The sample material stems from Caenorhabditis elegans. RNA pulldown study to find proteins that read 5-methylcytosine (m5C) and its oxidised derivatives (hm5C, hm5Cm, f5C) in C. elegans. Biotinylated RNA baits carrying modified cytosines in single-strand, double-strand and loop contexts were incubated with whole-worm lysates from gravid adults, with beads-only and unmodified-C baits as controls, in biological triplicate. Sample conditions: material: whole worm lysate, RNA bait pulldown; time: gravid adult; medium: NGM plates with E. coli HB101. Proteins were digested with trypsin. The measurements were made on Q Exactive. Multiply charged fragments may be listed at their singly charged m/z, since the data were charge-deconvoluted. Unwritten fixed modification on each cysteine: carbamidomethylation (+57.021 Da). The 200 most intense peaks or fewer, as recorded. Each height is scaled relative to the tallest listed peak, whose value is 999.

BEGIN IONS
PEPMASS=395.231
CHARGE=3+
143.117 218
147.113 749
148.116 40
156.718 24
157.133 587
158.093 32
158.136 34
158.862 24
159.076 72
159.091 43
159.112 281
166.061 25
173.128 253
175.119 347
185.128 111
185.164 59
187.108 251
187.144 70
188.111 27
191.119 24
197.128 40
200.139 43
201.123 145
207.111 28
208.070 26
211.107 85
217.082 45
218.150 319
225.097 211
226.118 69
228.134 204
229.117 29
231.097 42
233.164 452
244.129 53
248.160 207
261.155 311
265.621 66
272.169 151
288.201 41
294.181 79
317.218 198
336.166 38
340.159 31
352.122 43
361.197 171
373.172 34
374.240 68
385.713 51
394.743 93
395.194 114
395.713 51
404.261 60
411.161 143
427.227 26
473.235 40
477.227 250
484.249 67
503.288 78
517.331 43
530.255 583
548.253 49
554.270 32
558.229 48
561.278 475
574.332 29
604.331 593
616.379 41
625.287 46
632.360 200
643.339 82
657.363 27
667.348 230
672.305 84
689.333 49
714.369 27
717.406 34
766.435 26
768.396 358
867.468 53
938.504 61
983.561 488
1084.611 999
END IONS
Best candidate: VTIRGPAGDVAK
ID confidence: high
Intensity explained: 30%
Bonds covered: 5 of 11
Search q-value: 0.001
Taxon: Caenorhabditis elegans
Neutral mass: 1182.671 Da
Labelled peaks: [(147.113, "y1+"), (148.116, "y1+ iso1"), (159.112, "y3++"), (173.128, "a2+"), (200.139, "y2-H2O+"), (201.123, "b2+"), (218.150, "y2+"), (226.118, "int(GPA)"), (317.218, "y3+"), (427.227, "y9-NH3++"), (867.468, "b9+"), (983.561, "y10+"), (1084.611, "y11+")]